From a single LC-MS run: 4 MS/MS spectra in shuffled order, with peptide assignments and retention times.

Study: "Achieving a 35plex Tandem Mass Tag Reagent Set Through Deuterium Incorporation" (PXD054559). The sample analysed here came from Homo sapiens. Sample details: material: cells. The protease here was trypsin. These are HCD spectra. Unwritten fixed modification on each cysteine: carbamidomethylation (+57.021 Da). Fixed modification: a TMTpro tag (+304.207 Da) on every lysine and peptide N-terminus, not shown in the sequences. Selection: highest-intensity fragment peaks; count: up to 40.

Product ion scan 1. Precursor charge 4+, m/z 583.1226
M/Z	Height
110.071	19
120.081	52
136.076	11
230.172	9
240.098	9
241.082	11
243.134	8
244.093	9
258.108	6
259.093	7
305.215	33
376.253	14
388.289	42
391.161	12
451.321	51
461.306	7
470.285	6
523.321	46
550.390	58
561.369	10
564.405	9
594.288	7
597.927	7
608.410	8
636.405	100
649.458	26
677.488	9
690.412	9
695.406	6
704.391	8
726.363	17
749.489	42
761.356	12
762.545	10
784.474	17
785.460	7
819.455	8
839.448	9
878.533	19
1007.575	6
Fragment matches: b3 (636.405) | y2 (550.390) | F immonium (120.081) | y1 (451.321) | b2 (523.321) | b4 (749.489) | tag ion (305.215) | y3 (649.458) | b5 (878.533) | b8^2 (784.474) | b1 (376.253) | int EE-18 (241.082) | int QK (561.369) | y4 (762.545) | int EQ-18 (240.098) | int EQK (690.412) | int IE (243.134) | int EEQK (819.455) | a3 (608.410) | y5^2 (597.927) | int EE (259.093) | b6 (1007.575) | int EQ (258.108)
Best match: AFLIEEQKIVVK (almost certain)
RT (min): 76.7

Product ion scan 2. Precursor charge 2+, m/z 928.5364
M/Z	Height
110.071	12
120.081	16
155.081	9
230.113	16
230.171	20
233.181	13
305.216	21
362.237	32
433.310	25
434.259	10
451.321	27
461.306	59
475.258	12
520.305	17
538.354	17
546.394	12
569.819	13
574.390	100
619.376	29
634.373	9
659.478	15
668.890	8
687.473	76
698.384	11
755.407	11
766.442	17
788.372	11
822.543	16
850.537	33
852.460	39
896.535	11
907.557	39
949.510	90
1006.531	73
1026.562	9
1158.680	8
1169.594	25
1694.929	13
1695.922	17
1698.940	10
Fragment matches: b3 (574.390) | y6 (949.510) | b4 (687.473) | y7 (1006.531) | b2 (461.306) | b6 (907.557) | y5 (852.460) | b5 (850.537) | b1 (362.237) | y1 (451.321) | a2 (433.310) | y8 (1169.594) | tag ion (305.216) | y2 (538.354) | a5 (822.543) | a4 (659.478) | y6^2 (475.258) | a3 (546.394) | y3 (698.384) | y4 (755.407) | int GP (155.081) | b9 (1158.680)
Best match: GVLLYGPPGCSK (almost certain)
RT (min): 55.1

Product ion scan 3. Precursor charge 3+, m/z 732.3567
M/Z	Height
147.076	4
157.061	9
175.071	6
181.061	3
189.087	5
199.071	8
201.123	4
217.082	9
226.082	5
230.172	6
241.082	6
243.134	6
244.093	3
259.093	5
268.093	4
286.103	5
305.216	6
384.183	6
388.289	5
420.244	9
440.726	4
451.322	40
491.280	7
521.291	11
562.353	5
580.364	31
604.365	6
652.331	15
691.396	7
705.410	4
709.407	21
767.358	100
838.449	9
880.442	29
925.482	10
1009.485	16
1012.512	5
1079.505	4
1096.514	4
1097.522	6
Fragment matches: b4 (767.358) | y1 (451.322) | y2 (580.364) | b5 (880.442) | y3 (709.407) | b6 (1009.485) | b3 (652.331) | b2 (521.291) | y5 (925.482) | b1 (420.244) | int SS-18 (157.061) | y4 (838.449) | int ES (217.082) | int ES-18 (199.071) | y3-18 (691.396) | tag ion (305.216) | int EE-18 (241.082) | int SS (175.071) | int LE (243.134) | b7 13C (1097.522) | y2-18 (562.353) | int ES-28 (189.087) | int EE (259.093) | y6 (1012.512) | int SS-28 (147.076) | b7 (1096.514)
Best match: DTMDLESSSSEEEK (almost certain)
RT (min): 31.1

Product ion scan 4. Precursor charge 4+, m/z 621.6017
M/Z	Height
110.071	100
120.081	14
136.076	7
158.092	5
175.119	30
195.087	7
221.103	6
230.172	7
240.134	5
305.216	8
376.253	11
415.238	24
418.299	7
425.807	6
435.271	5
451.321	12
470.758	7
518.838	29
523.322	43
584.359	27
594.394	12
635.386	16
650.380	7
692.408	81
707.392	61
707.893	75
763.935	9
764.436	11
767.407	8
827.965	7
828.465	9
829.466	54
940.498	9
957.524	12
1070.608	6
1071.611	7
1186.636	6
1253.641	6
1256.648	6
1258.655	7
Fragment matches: H immonium (110.071) | y6 (692.408) | b7^2 13C (707.893) | b7^2 (707.392) | y7 (829.466) | y1 (175.119) | b4^2 (518.838) | b5^2 (584.359) | y7^2 (415.238) | y5 (635.386) | F immonium (120.081) | y8 (957.524) | b8^2 13C (764.436) | precursor^3 (828.465) | y8-17 (940.498) | b8^2 (763.935) | tag ion (305.216) | int HG (195.087) | b1 (418.299) | y9 13C (1071.611) | y8-17^2 (470.758) | b9^2 (827.965) | y9 (1070.608) | b2^2 (425.807) | y3 (435.271) | y1-17 (158.092)
Best match: LKGEMMDLQHGSLFLR (almost certain)
RT (min): 75.6